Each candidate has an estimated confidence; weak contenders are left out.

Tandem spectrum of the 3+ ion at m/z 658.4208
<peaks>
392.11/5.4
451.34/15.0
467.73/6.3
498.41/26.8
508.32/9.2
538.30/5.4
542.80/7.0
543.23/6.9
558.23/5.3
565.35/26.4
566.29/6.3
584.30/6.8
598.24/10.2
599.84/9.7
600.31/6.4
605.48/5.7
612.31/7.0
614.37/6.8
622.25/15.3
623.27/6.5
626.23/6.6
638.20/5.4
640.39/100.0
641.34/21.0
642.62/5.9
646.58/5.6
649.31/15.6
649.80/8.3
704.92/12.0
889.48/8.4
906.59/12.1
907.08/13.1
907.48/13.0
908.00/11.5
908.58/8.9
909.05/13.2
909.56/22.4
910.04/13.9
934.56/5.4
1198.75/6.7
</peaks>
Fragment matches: 451.34 y1, 508.32 y2, 565.35 y3, 889.48 y7, 558.23 y9^2, 542.80 b7^2, 1198.75 b9, 599.84 b9^2, 704.92 b11^2, 614.37 b3-NH3, 640.39 b10-NH3^2, 566.29 y3 iso1
Matches:
  [TMTpro]-RLGINLLGGPLGGK[TMTpro] 0.90
Molecular formula: C77[13C]14H159N21[15N]4O22 | Calculated monoisotopic mass: 1972.2443 Da | Explained intensity: 42% | Cleavages seen: 6 of 13 | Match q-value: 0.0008 | Precursor neutral mass: 1972.241 Da | Residues the ladder does not order: R1-N5, P10-L11

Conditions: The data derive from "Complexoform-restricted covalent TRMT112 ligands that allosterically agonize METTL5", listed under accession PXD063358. The sample comes from Homo sapiens. Sample conditions: strain: Ramos; material: cells; extract: streptavidin enrichment of probe-labelled proteins (protein-directed ABPP); method: TMT multiplex, MS3, Orbitrap; multiplexed conditions: DMSO or competitors FWG-1A, FWG-1B, FWG-2A, FWG-2B (50 µM, 3 h) followed by alkyne probes FWG-3A, FWG-3B, FWG-4A, FWG-4B (10 µM, 1 h); fraction: 03. Protease used: trypsin. Tandem mass spectra were obtained by CID. MS2 resolution: low (0.5 m/z tolerance).